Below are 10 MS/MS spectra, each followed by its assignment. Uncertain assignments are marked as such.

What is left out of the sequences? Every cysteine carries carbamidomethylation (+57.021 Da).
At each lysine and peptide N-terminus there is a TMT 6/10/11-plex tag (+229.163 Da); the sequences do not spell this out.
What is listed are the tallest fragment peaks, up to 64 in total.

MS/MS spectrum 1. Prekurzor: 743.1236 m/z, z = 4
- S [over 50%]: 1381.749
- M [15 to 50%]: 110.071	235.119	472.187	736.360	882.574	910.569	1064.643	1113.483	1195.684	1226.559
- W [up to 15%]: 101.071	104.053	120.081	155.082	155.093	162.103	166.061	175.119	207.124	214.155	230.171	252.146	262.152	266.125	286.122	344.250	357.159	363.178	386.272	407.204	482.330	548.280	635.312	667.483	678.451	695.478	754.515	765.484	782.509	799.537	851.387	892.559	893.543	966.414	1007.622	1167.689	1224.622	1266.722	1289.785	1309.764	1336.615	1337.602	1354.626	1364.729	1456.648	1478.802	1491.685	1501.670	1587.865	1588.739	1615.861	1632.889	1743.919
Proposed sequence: RIPVSQPGMADPHQLFDDTSSAQSR
Conf.: 99%
Modified residues: only the fixed ones | Formula: C123[13C]4H202N37[15N]O42S | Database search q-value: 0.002 | Organism: Homo sapiens | Neutral mass: 2968.465 Da
Explained peaks: {"101.071": "immonium Q", "104.053": "immonium M", "110.071": "immonium H", "120.081": "immonium F", "155.082": "int. PG", "175.119": "y(1)", "207.124": "int. PH-CO", "230.171": "tag ion", "235.119": "int. PH", "262.152": "y(2)", "266.125": "int. HQ", "286.122": "int. PGM", "357.159": "int. PGMA", "363.178": "int. PHQ", "386.272": "b(1)", "472.187": "int. PGMAD", "482.330": "b(2)-NH3", "548.280": "y(5)", "635.312": "y(6)", "667.483": "a(4)", "678.451": "b(4)-NH3", "695.478": "b(4)", "736.360": "y(7)", "754.515": "a(5)", "765.484": "b(5)-NH3", "782.509": "b(5)", "851.387": "y(8)", "882.574": "a(6)", "892.559": "b(6)-H2O", "893.543": "b(6)-NH3", "910.569": "b(6)", "966.414": "y(9)", "1007.622": "b(7)", "1064.643": "b(8)", "1113.483": "y(10)", "1167.689": "a(9)", "1195.684": "b(9)", "1226.559": "y(11)", "1266.722": "b(10)", "1336.615": "y(12)-H2O", "1337.602": "y(12)-NH3", "1354.626": "y(12)", "1364.729": "b(11)-NH3", "1381.749": "b(11)", "1478.802": "b(12)", "1491.685": "y(13)", "1587.865": "a(13)", "1588.739": "y(14)", "1615.861": "b(13)", "1743.919": "b(14)"}

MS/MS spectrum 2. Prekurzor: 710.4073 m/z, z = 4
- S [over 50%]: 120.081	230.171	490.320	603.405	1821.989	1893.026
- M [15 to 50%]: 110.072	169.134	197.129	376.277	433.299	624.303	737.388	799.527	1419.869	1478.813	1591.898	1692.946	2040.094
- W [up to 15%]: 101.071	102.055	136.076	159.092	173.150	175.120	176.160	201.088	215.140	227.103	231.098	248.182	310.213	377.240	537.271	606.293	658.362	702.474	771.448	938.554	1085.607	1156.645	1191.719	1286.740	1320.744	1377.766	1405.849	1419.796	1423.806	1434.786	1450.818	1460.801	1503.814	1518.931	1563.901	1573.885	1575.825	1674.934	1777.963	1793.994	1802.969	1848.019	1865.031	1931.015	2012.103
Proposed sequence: FCSLPEKGTLTEAFPVLGGK
Conf.: 99%
Modified residues: only the fixed ones | Formula: C122[13C]12H215N26[15N]3O35S | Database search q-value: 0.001 | Organism: Homo sapiens | Neutral mass: 2837.600 Da
Explained peaks: {"102.055": "immonium E", "120.081": "immonium F", "169.134": "int. PV-CO", "197.129": "int. PV", "201.088": "int. EA", "215.140": "int. TL", "227.103": "int. PE", "230.171": "tag ion", "231.098": "int. TE", "310.213": "int. PVL", "376.277": "y(1)", "377.240": "b(1)", "433.299": "y(2)", "490.320": "y(3)", "537.271": "b(2)", "603.405": "y(4)", "606.293": "b(3)-H2O", "624.303": "b(3)", "702.474": "y(5)", "737.388": "b(4)", "799.527": "y(6)", "1320.744": "b(7)", "1377.766": "b(8)", "1450.818": "a(9)", "1460.801": "b(9)-H2O", "1478.813": "b(9)", "1563.901": "a(10)", "1573.885": "b(10)-H2O", "1591.898": "b(10)", "1674.934": "b(11)-H2O", "1692.946": "b(11)", "1793.994": "a(12)", "1821.989": "b(12)", "1865.031": "a(13)", "1893.026": "b(13)", "2012.103": "a(14)", "2040.094": "b(14)"}

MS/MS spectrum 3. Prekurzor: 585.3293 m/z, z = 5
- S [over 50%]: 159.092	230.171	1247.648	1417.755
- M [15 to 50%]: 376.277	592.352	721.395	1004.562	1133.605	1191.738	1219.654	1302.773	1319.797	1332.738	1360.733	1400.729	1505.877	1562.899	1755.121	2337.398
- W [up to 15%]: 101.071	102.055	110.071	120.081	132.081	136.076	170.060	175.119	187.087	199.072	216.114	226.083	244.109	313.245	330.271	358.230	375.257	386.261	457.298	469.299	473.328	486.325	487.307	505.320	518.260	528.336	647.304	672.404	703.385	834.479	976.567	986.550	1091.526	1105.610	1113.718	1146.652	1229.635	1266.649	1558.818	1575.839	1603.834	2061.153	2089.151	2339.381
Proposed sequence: QCEKENLGWQKLESEK
Conf.: 99%
Modified residues: only the fixed ones | Formula: C117[13C]16H216N28[15N]4O38S | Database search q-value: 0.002 | Organism: Homo sapiens | Neutral mass: 2921.610 Da
Explained peaks: {"101.071": "immonium Q", "102.055": "immonium E", "159.092": "immonium W", "216.114": "int. GW-CO", "230.171": "tag ion", "244.109": "int. GW", "358.230": "b(1)", "376.277": "y(1)", "486.325": "int. QK", "487.307": "y(2)-H2O", "505.320": "y(2)", "518.260": "b(2)", "592.352": "y(3)", "647.304": "b(3)", "672.404": "int. WQK", "703.385": "y(4)-H2O", "721.395": "y(4)", "834.479": "y(5)", "976.567": "a(4)", "986.550": "b(4)-H2O", "1004.562": "b(4)", "1105.610": "a(5)", "1133.605": "b(5)", "1191.738": "y(6)", "1219.654": "a(6)", "1229.635": "b(6)-H2O", "1247.648": "b(6)", "1302.773": "y(7)-NH3", "1319.797": "y(7)", "1332.738": "a(7)", "1360.733": "b(7)", "1400.729": "b(8)-NH3", "1417.755": "b(8)", "1505.877": "y(8)", "1562.899": "y(9)", "1575.839": "a(9)", "1603.834": "b(9)", "2061.153": "a(11)", "2089.151": "b(11)"}

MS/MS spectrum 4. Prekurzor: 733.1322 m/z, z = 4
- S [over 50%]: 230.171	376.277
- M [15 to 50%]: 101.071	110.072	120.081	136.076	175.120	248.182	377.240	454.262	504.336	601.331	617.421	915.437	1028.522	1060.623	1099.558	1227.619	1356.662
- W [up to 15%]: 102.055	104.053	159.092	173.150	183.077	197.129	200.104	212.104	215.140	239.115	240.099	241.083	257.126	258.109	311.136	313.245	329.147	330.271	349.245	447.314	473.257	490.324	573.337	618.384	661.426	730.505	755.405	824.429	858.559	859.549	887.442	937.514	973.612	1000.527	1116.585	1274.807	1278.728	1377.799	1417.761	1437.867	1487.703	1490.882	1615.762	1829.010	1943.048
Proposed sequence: SHFPGCLAQEMQQQAQELLQK
Conf.: 99%
Modified residues: only the fixed ones | Formula: C121[13C]8H207N33[15N]2O38S2 | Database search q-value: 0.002 | Organism: Homo sapiens | Neutral mass: 2928.500 Da
Explained peaks: {"101.071": "immonium Q", "102.055": "immonium E", "104.053": "immonium M", "110.072": "immonium H", "120.081": "immonium F", "200.104": "int. AQ", "230.171": "tag ion", "240.099": "int. QE-H2O", "257.126": "int. QQ", "258.109": "int. QE", "311.136": "int. AQE-H2O", "329.147": "int. AQE", "376.277": "y(1)", "454.262": "b(2)", "504.336": "y(2)", "573.337": "a(3)", "601.331": "b(3)", "617.421": "y(3)", "730.505": "y(4)", "755.405": "b(5)", "859.549": "y(5)", "887.442": "a(6)", "915.437": "b(6)", "1000.527": "a(7)", "1028.522": "b(7)", "1099.558": "b(8)", "1227.619": "b(9)", "1356.662": "b(10)", "1487.703": "b(11)", "1615.762": "b(12)"}

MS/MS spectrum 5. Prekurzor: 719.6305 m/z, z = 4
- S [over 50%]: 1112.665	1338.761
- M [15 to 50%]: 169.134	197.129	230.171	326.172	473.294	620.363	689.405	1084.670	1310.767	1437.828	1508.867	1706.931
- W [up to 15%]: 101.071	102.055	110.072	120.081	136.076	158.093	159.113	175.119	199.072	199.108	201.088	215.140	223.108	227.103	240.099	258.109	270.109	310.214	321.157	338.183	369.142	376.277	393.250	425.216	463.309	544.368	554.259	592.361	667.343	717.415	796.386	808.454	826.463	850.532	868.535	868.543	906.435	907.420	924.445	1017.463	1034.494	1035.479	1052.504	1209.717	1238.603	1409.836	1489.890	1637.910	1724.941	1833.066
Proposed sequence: HKGSPFPEVAESVQQELESYR
Conf.: 99%
Modified residues: only the fixed ones | Formula: C122[13C]8H201N31[15N]2O40 | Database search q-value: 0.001 | Organism: Homo sapiens | Neutral mass: 2874.493 Da
Explained peaks: {"101.071": "immonium Q", "102.055": "immonium E", "110.072": "immonium H", "120.081": "immonium F", "136.076": "immonium Y", "158.093": "y(1)-NH3", "175.119": "y(1)", "199.108": "int. PE-CO", "201.088": "int. AE", "227.103": "int. PE", "230.171": "tag ion", "240.099": "int. QE-H2O", "258.109": "int. QE", "321.157": "y(2)-NH3", "326.172": "int. PEV", "338.183": "y(2)", "425.216": "y(3)", "554.259": "y(4)", "667.343": "y(5)", "796.386": "y(6)", "850.532": "b(4)-H2O", "868.543": "b(4)", "906.435": "y(7)-H2O", "907.420": "y(7)-NH3", "924.445": "y(7)", "1034.494": "y(8)-H2O", "1035.479": "y(8)-NH3", "1052.504": "y(8)", "1084.670": "a(6)", "1112.665": "b(6)", "1209.717": "b(7)", "1238.603": "y(10)", "1310.767": "a(8)", "1338.761": "b(8)", "1409.836": "a(9)", "1437.828": "b(9)", "1508.867": "b(10)", "1637.910": "b(11)", "1706.931": "b(12)-H2O", "1724.941": "b(12)"}

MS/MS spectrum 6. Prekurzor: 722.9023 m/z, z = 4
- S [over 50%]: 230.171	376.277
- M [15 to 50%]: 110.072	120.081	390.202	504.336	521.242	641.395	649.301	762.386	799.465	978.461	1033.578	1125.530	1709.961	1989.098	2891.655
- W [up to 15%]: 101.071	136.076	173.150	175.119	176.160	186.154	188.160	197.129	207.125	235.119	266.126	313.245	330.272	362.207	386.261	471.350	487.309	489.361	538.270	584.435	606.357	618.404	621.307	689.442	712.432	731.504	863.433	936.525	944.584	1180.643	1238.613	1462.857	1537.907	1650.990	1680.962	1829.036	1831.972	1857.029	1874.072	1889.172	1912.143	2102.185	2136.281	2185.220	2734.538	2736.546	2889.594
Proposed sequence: CMQLTDFILKFPHSAHQK
Conf.: 99%
Modified residues: only the fixed ones | Formula: C123[13C]12H213N30[15N]3O32S2 | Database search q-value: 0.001 | Organism: Homo sapiens | Neutral mass: 2887.580 Da
Explained peaks: {"101.071": "immonium Q", "110.072": "immonium H", "120.081": "immonium F", "207.125": "int. PH-CO", "230.171": "tag ion", "235.119": "int. PH", "266.126": "int. HQ", "362.207": "a(1)", "376.277": "y(1)", "390.202": "b(1)", "471.350": "int. LK", "487.309": "y(2)-NH3", "504.336": "y(2)", "521.242": "b(2)", "584.435": "int. ILK", "621.307": "a(3)", "641.395": "y(3)", "649.301": "b(3)", "712.432": "y(4)", "731.504": "int. FILK", "762.386": "b(4)", "799.465": "y(5)", "863.433": "b(5)", "936.525": "y(6)", "978.461": "b(6)", "1033.578": "y(7)", "1125.530": "b(7)", "1180.643": "y(8)", "1238.613": "b(8)", "1537.907": "y(9)", "1650.990": "y(10)"}

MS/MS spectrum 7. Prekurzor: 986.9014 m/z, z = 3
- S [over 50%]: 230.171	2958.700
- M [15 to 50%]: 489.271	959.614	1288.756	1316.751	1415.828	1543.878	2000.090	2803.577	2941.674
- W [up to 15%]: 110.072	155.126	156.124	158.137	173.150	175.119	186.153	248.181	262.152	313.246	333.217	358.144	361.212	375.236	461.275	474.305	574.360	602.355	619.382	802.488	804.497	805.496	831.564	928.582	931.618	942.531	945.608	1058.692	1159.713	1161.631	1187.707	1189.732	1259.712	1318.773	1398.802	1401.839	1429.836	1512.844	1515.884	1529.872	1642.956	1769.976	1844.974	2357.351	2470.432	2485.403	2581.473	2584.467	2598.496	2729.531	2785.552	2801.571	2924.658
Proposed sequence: MQLKPMEINPEMLNKVLSR
Conf.: 99%
Modified residues: only the fixed ones | Formula: C122[13C]12H231N30[15N]3O34S3 | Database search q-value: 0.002 | Organism: Homo sapiens | Neutral mass: 2957.682 Da
Explained peaks: {"175.119": "y(1)", "230.171": "tag ion", "262.152": "y(2)", "333.217": "a(1)", "358.144": "int. PME", "361.212": "b(1)", "375.236": "y(3)", "461.275": "a(2)", "474.305": "y(4)", "489.271": "b(2)", "574.360": "a(3)", "602.355": "b(3)", "831.564": "y(5)", "928.582": "y(6)-NH3", "931.618": "a(4)", "942.531": "int. PEMLNK", "945.608": "y(6)", "959.614": "b(4)", "1058.692": "y(7)", "1159.713": "a(6)", "1187.707": "b(6)", "1189.732": "y(8)", "1288.756": "a(7)", "1316.751": "b(7)", "1318.773": "y(9)", "1398.802": "y(10)-NH3", "1401.839": "a(8)", "1415.828": "y(10)", "1429.836": "b(8)", "1512.844": "y(11)-NH3", "1515.884": "a(9)", "1529.872": "y(11)", "1543.878": "b(9)", "1642.956": "y(12)", "1769.976": "b(11)", "2000.090": "y(15)", "2357.351": "y(16)", "2470.432": "y(17)", "2485.403": "b(15)", "2581.473": "y(18)-NH3", "2584.467": "b(16)", "2598.496": "y(18)", "2958.700": "precursor"}

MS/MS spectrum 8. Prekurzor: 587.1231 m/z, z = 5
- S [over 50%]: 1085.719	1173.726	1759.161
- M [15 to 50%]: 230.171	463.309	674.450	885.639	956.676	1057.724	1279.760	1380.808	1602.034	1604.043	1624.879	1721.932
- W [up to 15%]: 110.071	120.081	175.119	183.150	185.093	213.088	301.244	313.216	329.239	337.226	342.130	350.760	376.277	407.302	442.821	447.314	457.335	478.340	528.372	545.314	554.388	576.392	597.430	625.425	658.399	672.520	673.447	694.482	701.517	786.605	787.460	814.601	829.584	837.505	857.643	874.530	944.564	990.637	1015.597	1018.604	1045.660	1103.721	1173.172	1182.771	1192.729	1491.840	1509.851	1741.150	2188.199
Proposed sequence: M[Oxidation]PFPVNHGASSEDTLLKDAAK
Conf.: 60%
Competing matches: another sequence or form (40%)
Neutral mass: 2930.579 Da
Explained peaks: {"110.071": "immonium H", "120.081": "immonium F", "230.171": "tag ion", "376.277": "y(1)", "447.314": "y(2)", "990.637": "y(5)", "1085.719": "y(6)-H2O", "1103.721": "y(6)"}

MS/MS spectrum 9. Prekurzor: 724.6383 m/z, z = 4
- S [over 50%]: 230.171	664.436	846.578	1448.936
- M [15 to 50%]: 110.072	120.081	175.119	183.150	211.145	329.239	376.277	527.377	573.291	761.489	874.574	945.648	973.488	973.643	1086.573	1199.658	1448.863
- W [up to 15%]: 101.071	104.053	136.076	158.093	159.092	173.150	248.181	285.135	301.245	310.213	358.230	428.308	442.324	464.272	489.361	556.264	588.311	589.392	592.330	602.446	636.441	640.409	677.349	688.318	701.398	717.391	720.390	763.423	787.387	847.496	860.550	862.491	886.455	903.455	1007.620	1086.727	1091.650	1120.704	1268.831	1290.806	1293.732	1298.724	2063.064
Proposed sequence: SFQQLTMEKEQALADLNSVER
Conf.: 90%
Modified residues: only the fixed ones | Formula: C119[13C]8H209N31[15N]2O41S | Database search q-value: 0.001 | Organism: Homo sapiens | Neutral mass: 2894.524 Da
Explained peaks: {"101.071": "immonium Q", "104.053": "immonium M", "120.081": "immonium F", "158.093": "y(1)-NH3", "175.119": "y(1)", "230.171": "tag ion", "464.272": "b(2)", "592.330": "b(3)", "717.391": "y(6)", "720.390": "b(4)", "903.455": "y(8)", "2063.064": "y(16)"}

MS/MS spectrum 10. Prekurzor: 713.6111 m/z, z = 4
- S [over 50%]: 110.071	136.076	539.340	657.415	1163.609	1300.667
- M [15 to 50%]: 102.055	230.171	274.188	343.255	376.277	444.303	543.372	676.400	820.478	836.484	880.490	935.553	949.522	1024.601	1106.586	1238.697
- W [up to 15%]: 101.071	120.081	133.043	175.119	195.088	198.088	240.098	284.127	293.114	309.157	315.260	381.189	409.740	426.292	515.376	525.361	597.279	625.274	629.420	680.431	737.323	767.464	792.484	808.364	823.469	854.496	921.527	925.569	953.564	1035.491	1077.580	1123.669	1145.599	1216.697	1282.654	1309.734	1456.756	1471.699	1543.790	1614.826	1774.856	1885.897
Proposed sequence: LTVNYEQCASGVHGPEGFHYK
Conf.: 99%
Modified residues: only the fixed ones | Formula: C122[13C]8H193N31[15N]2O37S | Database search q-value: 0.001 | Organism: Homo sapiens | Neutral mass: 2850.415 Da
Explained peaks: {"101.071": "immonium Q", "102.055": "immonium E", "110.071": "immonium H", "120.081": "immonium F", "133.043": "immonium C(cam)", "136.076": "immonium Y", "195.088": "int. HG", "230.171": "tag ion", "284.127": "int. GPE", "293.114": "int. YE", "315.260": "a(1)", "343.255": "b(1)", "376.277": "y(1)", "381.189": "int. SGVH", "426.292": "b(2)-H2O", "444.303": "b(2)", "515.376": "a(3)", "525.361": "b(3)-H2O", "539.340": "y(2)", "543.372": "b(3)", "629.420": "a(4)", "657.415": "b(4)", "676.400": "y(3)", "792.484": "a(5)", "820.478": "b(5)", "823.469": "y(4)", "880.490": "y(5)", "921.527": "a(6)", "949.522": "b(6)", "1077.580": "b(7)", "1106.586": "y(7)", "1145.599": "y(8)-H2O", "1163.609": "y(8)", "1282.654": "y(9)-H2O", "1300.667": "y(9)", "1456.756": "y(11)", "1543.790": "y(12)", "1614.826": "y(13)", "1774.856": "y(14)", "1885.897": "y(15)-NH3"}

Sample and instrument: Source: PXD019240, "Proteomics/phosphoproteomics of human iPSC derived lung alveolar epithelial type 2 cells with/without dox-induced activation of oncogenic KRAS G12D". The sample was prepared from Homo sapiens. Protease for the digest: trypsin. Which instrument? Q Exactive HF-X. Peaks come from MaxQuant's processed lists, in which most multiply charged fragments are given as 1+.